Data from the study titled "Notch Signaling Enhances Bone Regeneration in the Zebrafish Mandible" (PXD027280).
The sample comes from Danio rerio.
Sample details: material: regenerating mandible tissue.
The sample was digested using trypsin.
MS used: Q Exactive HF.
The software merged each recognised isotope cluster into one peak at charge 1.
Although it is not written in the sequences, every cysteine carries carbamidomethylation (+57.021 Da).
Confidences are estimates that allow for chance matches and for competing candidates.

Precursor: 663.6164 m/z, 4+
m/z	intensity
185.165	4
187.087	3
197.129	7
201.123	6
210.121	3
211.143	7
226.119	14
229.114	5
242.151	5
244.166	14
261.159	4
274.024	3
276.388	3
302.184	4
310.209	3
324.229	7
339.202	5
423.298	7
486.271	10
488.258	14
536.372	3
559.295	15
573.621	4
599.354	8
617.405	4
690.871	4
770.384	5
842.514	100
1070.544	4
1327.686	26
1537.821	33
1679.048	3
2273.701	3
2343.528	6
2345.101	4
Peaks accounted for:
y2 +PK	244.166
y5 +IFL	617.405
y7 +PQ	842.514
b2 +VP	197.129
b3 +I	310.209
b4 +L	423.298
int(PIL)	324.229
int(LPQ)	339.202
int(PQIF)	486.271
int(PQIFL)	599.354
Assignment: VPILIGTTNHEFGWMLPQIFLPK
Certainty: probable, 90%
Modifications: none | Elemental formula: C128H195N29O30S | Precursor error: +0.7 ppm | Bond coverage: 6 of 22 | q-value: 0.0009 | Protein match: Carboxylic ester hydrolase (ces2a, Q08BF1) | Protein positions: 336-358 | Species: Danio rerio